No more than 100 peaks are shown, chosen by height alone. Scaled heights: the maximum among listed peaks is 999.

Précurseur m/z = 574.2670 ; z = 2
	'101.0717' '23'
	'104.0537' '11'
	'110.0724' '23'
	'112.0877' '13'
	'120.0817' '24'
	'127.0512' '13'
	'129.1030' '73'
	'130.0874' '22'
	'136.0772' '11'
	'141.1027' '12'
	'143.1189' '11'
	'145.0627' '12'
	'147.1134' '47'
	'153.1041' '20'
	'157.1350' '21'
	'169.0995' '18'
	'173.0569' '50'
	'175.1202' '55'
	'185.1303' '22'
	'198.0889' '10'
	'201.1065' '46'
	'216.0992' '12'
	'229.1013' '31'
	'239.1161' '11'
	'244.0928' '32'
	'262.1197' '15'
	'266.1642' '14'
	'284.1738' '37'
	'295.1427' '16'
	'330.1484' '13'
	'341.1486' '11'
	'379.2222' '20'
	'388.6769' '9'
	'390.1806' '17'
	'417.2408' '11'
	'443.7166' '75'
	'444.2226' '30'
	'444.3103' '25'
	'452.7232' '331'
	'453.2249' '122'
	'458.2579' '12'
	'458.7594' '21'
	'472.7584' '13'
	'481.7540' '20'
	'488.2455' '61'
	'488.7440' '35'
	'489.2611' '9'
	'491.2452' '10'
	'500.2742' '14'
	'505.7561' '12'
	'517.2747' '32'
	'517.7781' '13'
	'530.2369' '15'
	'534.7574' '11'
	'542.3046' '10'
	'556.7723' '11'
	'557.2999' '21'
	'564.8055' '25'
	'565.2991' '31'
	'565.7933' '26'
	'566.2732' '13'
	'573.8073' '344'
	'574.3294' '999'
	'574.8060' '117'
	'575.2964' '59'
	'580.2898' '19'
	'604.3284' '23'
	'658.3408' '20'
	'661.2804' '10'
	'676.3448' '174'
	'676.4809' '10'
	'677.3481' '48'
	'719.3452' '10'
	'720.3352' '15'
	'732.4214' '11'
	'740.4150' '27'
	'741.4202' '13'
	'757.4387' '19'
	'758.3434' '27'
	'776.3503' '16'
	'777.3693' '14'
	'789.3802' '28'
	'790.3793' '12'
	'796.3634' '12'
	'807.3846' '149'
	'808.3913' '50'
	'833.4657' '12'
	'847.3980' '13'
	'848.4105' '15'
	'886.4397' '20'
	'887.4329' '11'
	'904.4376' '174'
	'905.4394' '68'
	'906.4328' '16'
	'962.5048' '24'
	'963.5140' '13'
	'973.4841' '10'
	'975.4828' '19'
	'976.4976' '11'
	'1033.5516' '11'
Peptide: GDAPMTSGFHK, 99%
Error: +5.8 ppm | Matched intensity: 43% | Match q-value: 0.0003 | Protein match: Glycosyl transferase (C3Y92_18805, A0A4P6HPY2) | Residues: 153-163 | Precursor neutral mass: 1146.519 Da
Annotation: imm M 104.0537 | imm H 110.0724 | imm F 120.0817 | y(1)-H2O 129.1030 | y(1)-NH3 130.0874 | int AP-CO 141.1027 | a(2) 145.0627 | y(1) 147.1134 | int AP 169.0995 | b(2) 173.0569 | int PM-CO 201.1065 | a(3) 216.0992 | int PM 229.1013 | b(3) 244.0928 | y(2)-H2O 266.1642 | y(2) 284.1738 | int PMT 330.1484 | b(4) 341.1486 | y(8)-H2O++ 443.7166 | y(8)-H2O++ isotope 444.2226 | y(8)++ 452.7232 | y(8)++ isotope 453.2249 | y(9)++ 488.2455 | y(9)++ isotope 488.7440 | y(6)-H2O 658.3408 | y(6) 676.3448 | y(6) isotope 677.3481 | y(7)-H2O 789.3802 | y(7)-H2O isotope 790.3793 | y(7) 807.3846 | y(7) isotope 808.3913 | y(8) 904.4376 | y(8) isotope 905.4394 | y(9) 975.4828

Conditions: Proteolysis was carried out with trypsin. Precursors were fragmented using HCD; instrument: Orbitrap Exploris 480.